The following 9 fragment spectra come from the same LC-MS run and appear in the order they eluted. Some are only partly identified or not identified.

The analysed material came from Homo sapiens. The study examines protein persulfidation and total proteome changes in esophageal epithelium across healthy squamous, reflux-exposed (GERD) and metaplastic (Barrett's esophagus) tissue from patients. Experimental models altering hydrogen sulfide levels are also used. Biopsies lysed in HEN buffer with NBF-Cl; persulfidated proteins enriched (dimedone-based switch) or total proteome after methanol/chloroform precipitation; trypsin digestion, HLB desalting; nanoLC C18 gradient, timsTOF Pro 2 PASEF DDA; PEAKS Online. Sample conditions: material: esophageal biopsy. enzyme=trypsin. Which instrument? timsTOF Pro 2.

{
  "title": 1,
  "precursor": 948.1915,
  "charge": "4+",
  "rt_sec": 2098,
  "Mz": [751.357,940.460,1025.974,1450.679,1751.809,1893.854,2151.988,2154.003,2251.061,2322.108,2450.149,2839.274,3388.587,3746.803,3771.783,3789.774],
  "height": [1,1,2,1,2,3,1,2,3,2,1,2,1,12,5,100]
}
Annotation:
1025.974  y(19) 2+
2151.988  y(20) +T
2251.061  y(21) +V
2322.108  y(22) +A
2450.149  y(23) +Q
3388.587  y(32)
Best match: GTEIHGQGRSQTSQAVTGGHTQIQAGSHTETVEQDR isolated at M+1 (very low); else GTEIHGQGRSQ[Deamidated]TSQAVTGGHTQIQAGSHTETVEQDR (very low); else GTEIHGQ[Deamidated]GRSQTSQAVTGGHTQIQAGSHTETVEQDR (very low); else GTEIHGQGRSQTSQ[Deamidated]AVTGGHTQIQAGSHTETVEQDR (very low)

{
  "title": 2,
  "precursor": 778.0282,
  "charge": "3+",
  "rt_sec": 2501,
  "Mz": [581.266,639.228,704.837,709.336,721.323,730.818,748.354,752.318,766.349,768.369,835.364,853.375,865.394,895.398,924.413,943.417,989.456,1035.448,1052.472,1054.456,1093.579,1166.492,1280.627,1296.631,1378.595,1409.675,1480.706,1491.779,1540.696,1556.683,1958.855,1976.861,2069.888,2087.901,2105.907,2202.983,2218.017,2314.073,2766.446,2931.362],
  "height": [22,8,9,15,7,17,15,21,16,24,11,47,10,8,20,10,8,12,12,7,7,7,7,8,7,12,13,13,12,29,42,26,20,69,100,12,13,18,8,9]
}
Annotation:
581.266  y(5)
766.349  y(7) +GQ
853.375  y(8) +S
924.413  y(9) +A
1052.472  y(10) +Q
1976.861  y(19)
2105.907  y(20) +E
865.394  b(8)
704.837  b(13) 2+
835.364  y(8)-H2O
1035.448  y(10)-NH3
1958.855  y(19)-H2O
2087.901  y(20)-H2O
Best match: LLEGEDAHLSSQQASGQSYS[Dehydrated]SR (very low); else LLEGEDAHLSSQQASGQSYSS[Dehydrated]R (very low); else LLEGEDAHLSSQQASGQS[Dehydrated]YSSR (very low)
The fragments leave the site open.

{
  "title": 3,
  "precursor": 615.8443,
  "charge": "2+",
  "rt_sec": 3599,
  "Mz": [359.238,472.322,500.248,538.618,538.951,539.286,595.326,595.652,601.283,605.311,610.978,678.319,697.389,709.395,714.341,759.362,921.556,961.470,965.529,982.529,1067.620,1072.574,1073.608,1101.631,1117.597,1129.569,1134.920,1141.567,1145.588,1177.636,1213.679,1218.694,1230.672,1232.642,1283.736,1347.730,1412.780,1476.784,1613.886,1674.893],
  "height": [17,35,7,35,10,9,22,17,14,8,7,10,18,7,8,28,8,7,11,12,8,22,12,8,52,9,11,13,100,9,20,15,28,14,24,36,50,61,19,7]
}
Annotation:
359.238  y(3) +ALR
472.322  y(4) +L
697.389  y(6) +NE[Dehydrated]
1117.597  y(9) +KYE
759.362  b(6)
1230.672  parent
Best match: LKYENE[Dehydrated]LALR (very low)

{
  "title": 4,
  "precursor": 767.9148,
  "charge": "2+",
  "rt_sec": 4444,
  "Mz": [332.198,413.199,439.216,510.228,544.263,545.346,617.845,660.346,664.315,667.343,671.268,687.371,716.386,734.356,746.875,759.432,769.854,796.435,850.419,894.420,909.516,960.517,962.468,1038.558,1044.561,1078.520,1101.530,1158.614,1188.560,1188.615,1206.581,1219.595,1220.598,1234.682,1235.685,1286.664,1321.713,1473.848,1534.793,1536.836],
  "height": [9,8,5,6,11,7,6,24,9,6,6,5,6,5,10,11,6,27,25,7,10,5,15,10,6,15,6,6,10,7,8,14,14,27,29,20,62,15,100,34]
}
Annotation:
796.435  y(7)
909.516  y(8) +L
1038.558  y(9) +E
1234.682  y(11) +PV
617.845  y(11) 2+
1321.713  y(12) +S
1235.685  y(11) 13C
Best match: NVSPVELPFGGYKK (high)
Monoisotopic mass: 1533.8191 Da; Mass error: -2.7 ppm; Bonds covered: 5 of 13; Organism: Homo sapiens

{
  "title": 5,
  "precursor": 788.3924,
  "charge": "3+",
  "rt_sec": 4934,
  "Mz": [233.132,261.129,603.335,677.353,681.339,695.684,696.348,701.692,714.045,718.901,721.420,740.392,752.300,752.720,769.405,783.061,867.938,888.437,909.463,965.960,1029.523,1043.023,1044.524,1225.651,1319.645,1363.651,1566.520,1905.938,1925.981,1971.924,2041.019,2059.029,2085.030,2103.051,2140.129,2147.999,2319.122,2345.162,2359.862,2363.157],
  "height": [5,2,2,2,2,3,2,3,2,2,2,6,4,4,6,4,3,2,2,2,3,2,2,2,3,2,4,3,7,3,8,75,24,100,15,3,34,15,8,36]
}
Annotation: nothing assigned
Best match: no peptide assigned

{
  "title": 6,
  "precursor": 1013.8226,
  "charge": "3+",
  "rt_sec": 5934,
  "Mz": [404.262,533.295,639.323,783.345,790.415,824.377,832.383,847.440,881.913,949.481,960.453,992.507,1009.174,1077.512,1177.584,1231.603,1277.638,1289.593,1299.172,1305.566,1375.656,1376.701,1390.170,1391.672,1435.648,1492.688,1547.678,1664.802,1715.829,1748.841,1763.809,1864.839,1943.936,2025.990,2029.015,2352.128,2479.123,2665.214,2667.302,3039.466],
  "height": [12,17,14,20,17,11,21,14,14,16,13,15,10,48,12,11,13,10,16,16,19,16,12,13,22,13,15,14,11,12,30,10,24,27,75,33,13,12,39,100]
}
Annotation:
533.295  y(5)
847.440  y(7) +WQ
1077.512  y(9) +ET
1277.638  y(11) +TV
639.323  y(11) 2+
1376.701  y(12) +V
2352.128  y(20)
1390.170  y(24) 2+
960.453  b(9)
1435.648  b(12) +W[Dioxidation]KE
832.383  b(14) 2+ +EV
881.913  b(15) 2+ +V
1715.829  y(15)-H2O
1231.603  y(21)-H2O 2+
1289.593  b(11)-NH3
1547.678  b(13)-NH3
3039.466  parent
Best match: M[Oxidation]LLADQGQSW[Dioxidation]KEEVVTVETWQEGSLK (very low)

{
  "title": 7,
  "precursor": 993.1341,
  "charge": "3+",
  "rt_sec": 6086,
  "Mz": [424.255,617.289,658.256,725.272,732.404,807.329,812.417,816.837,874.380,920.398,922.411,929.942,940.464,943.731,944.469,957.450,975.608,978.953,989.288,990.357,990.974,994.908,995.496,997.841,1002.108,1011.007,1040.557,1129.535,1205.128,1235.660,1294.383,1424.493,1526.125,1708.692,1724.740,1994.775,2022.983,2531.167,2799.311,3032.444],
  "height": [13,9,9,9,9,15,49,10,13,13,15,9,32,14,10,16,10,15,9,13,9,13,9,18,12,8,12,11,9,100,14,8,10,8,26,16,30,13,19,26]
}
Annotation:
812.417  y(8)
940.464  y(9) +Q
1235.660  y(12) +PVV
732.404  y(14) 2+ +DL
1724.740  b(15)-H2O
424.255  internal-PVVQ
Best match: VW[Trp->Kynurenin]EYSSSIQNSDNDLPVVQGSSSFSLK (very low)

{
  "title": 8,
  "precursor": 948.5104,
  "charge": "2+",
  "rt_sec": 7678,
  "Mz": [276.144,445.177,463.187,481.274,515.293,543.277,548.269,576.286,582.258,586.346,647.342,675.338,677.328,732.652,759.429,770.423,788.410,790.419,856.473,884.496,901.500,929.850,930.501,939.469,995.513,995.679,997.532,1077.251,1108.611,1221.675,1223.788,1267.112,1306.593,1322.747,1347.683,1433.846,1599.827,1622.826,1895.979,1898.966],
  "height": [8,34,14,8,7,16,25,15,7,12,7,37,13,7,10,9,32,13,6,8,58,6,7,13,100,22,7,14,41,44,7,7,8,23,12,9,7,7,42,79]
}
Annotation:
995.513  y(9)
1108.611  y(10) +L
1221.675  y(11) +L
1433.846  y(13) +IV
463.187  b(4)
675.338  b(6) +IV
788.410  b(7) +L
901.500  b(8) +L
543.277  y(5)-NH3
445.177  b(4)-H2O
770.423  b(7)-H2O
647.342  a(6)
Best match: DLSM[Oxidation]IVLLPNE[Dehydrated]IDGLQK (very low); else DLSM[Oxidation]IVLLPNEID[Dehydrated]GLQK (very low)
The fragments leave the site open.

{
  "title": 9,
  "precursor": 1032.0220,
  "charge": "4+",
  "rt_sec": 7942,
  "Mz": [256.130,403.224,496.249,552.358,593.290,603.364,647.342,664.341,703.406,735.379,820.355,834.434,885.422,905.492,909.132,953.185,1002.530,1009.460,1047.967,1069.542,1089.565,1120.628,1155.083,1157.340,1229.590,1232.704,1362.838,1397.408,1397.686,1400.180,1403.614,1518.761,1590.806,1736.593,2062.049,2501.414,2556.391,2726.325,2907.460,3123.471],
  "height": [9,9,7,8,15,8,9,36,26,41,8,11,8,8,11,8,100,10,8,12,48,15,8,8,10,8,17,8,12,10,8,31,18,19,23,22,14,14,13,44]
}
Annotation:
496.249  y(4)
664.341  y(6) +AP
735.379  y(7) +A
834.434  y(8) +V
905.492  y(9) +A
1002.530  y(10) +P
1089.565  y(11) +S
1229.590  b(21) 2+
1397.686  b(25) 2+
2907.460  b(26) +I
1518.761  b(27) 2+ +E
3123.471  b(28) +S
256.130  internal-SPA
Best match: LPEEW[Dioxidation]SQWLGGSSWPGYVRPLPPAAIESPAVAAPAYSR (very low); else LPEEWSQWLGGSSW[Dioxidation]PGYVRPLPPAAIESPAVAAPAYSR (very low); else LPEEWSQW[Dioxidation]LGGSSWPGYVRPLPPAAIESPAVAAPAYSR (very low)
The fragments leave the site open.